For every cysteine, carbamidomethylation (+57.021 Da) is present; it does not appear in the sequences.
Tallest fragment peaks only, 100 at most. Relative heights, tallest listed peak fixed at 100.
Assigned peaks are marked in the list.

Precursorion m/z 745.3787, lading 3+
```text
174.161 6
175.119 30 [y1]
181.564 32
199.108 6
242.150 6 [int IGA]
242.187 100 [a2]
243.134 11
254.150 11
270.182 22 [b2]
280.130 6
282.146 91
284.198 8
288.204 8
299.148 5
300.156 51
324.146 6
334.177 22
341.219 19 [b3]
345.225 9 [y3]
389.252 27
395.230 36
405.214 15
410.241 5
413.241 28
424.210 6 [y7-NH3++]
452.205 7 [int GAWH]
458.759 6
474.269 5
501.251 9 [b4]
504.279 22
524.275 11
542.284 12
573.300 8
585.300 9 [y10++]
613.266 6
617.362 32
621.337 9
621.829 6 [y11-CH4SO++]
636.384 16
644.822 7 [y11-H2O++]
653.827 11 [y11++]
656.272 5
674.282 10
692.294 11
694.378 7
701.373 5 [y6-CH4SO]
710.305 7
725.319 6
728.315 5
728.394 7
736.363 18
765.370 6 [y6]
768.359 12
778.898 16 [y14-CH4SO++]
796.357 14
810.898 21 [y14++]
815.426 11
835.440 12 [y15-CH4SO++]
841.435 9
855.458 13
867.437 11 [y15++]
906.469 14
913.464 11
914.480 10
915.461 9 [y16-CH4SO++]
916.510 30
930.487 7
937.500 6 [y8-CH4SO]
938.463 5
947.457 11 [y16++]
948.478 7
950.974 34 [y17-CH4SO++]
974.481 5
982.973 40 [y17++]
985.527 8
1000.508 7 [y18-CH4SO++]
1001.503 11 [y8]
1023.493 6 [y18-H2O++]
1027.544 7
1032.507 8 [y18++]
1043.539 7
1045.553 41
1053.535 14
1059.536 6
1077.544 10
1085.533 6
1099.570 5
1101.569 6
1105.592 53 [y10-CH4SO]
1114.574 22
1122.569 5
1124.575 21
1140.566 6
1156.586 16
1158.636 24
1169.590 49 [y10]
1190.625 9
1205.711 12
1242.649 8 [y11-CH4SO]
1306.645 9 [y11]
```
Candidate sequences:
  K(ac)VACIGAWHPAHVM(ox)WSVAR | very strong, 99%
PTMs: acetylation on K1 and oxidation on M14
Theoretical neutral mass: 2233.1037 Da
Precursor error: +4.7 ppm
Matched intensity: 37%
Backbone bonds with an ion: 11 of 18
Taxon: Saccharomyces cerevisiae
Observed mass: 2233.114 Da
Order not shown by the fragments: G6-W8, P10-A11, H12-V13, M14-S16, V17-A18

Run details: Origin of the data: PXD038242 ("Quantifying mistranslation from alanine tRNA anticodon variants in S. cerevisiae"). The biological material was derived from Saccharomyces cerevisiae. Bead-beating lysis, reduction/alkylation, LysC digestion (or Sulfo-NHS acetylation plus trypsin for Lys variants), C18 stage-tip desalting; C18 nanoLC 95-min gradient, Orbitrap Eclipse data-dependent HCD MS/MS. The sample: material: cells; medium: medium lacking leucine and uracil. The protease used was trypsin. Measured on Orbitrap Eclipse (HCD).